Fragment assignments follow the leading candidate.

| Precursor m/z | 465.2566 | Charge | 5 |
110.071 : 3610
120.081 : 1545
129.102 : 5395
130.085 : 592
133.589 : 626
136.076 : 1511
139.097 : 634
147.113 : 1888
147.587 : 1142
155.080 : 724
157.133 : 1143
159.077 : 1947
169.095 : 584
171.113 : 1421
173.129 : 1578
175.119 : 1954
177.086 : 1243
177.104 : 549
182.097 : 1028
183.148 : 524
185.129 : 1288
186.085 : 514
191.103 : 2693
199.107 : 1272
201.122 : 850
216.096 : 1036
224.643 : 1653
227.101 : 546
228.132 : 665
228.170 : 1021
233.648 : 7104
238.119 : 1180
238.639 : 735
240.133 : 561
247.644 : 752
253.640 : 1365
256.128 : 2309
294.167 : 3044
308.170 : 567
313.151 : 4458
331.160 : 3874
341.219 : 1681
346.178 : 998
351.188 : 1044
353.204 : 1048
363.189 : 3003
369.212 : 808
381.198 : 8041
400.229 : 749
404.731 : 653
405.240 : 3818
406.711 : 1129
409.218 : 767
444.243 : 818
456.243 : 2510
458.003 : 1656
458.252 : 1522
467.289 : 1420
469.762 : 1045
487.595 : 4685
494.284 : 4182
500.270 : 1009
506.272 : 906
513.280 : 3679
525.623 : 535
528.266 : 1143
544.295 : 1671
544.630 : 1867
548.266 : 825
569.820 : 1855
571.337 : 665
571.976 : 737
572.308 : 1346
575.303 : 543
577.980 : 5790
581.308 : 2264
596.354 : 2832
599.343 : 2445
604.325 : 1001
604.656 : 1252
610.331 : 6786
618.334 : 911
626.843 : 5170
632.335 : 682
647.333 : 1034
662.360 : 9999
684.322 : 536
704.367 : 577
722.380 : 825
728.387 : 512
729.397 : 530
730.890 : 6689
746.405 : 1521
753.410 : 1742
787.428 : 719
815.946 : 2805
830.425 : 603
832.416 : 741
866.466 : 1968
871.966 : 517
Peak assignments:
* 662.36 = y13^2
* 381.20 = b3
* 610.33 = y18^3
* 730.89 = y14^2
* 577.98 = y17^3
* 626.84 = y12^2
* 487.60 = y14^3
* 494.28 = b4
* 405.24 = y8^2
* 513.28 = y10^2
* 110.07 = immonium H
* 294.17 = b2
* 363.19 = b3-H2O
* 596.35 = y6
* 815.95 = y16^2
* 191.10 = b3^2
* 256.13 = int. PTG
* 866.47 = y17^2
* 175.12 = y1
* 159.08 = int. TG
* 544.63 = y16^3 M+1
* 569.82 = y11^2
* 544.30 = y16^3
* 173.13 = int. SI-CO
* 171.11 = int. GL
* 199.11 = int. PT
* 238.12 = int. PTG-H2O
* 147.59 = b2^2
* 353.20 = a3
* 469.76 = y9^2
* 182.10 = b3-H2O^2
* 618.33 = y12-NH3^2
* 506.27 = int. PTGLH
* 201.12 = int. SI
* 722.38 = y14-NH3^2
* 369.21 = int. IPTG
* 409.22 = int. TGLH
* 247.64 = b4^2
* 400.23 = y4
* 238.64 = b4-H2O^2
* 155.08 = int. GP
* 787.43 = y15^2
* 228.13 = int. NL
* 169.10 = int. PA
* 308.17 = int. GLH
* 186.09 = int. AN
Suggested sequence: RHSIPTGLHANLSEGRPVGPAR
Match probability: 99%
Modified residues: none; Molecular formula: C99H164N36O29; Error: +0.1 ppm; Cleavages seen: 16 of 21; Order not fixed by the main ion series: R1-H2, G15-R16, P17-V18, G19-A21

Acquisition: The sample: run type: standard. Ions fragmented via HCD. No biological sample was used; the peptides were synthesised.